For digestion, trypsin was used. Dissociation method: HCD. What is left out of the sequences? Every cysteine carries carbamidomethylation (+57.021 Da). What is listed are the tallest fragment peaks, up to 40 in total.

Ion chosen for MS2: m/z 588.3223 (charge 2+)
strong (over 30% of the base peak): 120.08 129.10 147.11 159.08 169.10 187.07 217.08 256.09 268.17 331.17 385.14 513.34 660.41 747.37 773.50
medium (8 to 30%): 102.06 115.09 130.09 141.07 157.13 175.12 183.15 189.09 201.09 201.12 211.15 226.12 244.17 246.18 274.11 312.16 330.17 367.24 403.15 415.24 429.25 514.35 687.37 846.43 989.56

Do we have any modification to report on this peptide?
Yes, this peptide carries deamidation on N1.

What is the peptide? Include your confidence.
N(+0.98)ASELFPAVVK, probability 99%

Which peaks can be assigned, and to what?
147.11  y1
246.18  y2
513.34  y5
660.41  y6
773.50  y7
989.56  y9
187.07  b2
274.11  b3
403.15  b4
129.10  y1-H2O
130.09  y1-NH3
256.09  b3-H2O
385.14  b4-H2O
159.08  a2
169.10  internal PA
189.09  internal SE-CO
217.08  internal SE
268.17  internal PAV
312.16  internal SEL-H2O
330.17  internal SEL
367.24  internal PAVV
415.24  internal FPAV
102.06  immonium E
120.08  immonium F